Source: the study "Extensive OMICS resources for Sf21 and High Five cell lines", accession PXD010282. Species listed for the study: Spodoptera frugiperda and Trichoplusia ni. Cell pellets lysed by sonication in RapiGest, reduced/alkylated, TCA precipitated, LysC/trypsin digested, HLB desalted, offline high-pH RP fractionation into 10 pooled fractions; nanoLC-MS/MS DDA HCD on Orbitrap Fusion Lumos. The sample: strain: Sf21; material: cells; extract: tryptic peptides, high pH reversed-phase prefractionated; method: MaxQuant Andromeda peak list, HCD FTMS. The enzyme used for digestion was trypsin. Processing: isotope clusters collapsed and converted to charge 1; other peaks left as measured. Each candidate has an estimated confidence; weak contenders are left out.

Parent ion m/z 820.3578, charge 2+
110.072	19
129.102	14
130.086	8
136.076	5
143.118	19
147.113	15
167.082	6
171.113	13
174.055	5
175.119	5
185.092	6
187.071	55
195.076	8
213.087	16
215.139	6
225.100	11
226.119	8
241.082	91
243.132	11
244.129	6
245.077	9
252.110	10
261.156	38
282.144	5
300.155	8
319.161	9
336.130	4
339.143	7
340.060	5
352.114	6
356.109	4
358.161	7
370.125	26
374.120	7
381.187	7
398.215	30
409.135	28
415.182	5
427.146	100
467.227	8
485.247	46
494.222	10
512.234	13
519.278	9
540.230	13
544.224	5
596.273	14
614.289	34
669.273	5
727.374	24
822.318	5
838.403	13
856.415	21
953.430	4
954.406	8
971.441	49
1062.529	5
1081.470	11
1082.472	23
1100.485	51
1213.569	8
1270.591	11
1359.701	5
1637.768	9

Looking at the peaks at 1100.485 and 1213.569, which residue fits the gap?
The step is 113.084; leucine or isoleucine (L/I) has residue mass 113.084 and matches it.

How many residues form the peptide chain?
Length: 14 residues.

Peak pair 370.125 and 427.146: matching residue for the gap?
The residue matching the gap of 57.021 is glycine (G), residue mass 57.021.

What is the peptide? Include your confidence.
[-17.0265]-QEEGLEDEIESHNK
ID confidence: 0.99

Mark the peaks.
147.113 is y1, 261.156 is y2, 398.215 is y3, 485.247 is y4, 614.289 is y5, 727.374 is y6, 856.415 is y7, 971.441 is y8, 1100.485 is y9, 1213.569 is y10, 1270.591 is y11, 241.082 is b2, 370.125 is b3, 427.146 is b4, 540.230 is b5, 669.273 is b6, 129.102 is y1-H2O, 130.086 is y1-NH3, 244.129 is y2-NH3, 381.187 is y3-NH3, 596.273 is y5-H2O, 838.403 is y7-H2O, 953.430 is y8-H2O, 1082.472 is y9-H2O, 352.114 is b3-H2O, 409.135 is b4-H2O, 213.087 is a2, 512.234 is a5, 143.118 is internal GL-CO, 171.113 is internal GL, 187.071 is internal EG, 215.139 is internal LE-CO, 225.100 is internal SH, 243.132 is internal LE, 245.077 is internal ED, 252.110 is internal HN, 282.144 is internal EGL-H2O, 300.155 is internal EGL, 339.143 is internal SHN, 356.109 is internal EDE-H2O, 358.161 is internal LED, 374.120 is internal EDE, 415.182 is internal GLED, 467.227 is internal IESH, 110.072 is immonium H

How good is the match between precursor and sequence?
Using the theoretical m/z of 820.3577, one obtains an error of +0.1 ppm.

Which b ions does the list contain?
b2, b3, b4, b5 and b6.

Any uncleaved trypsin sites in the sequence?
It has none.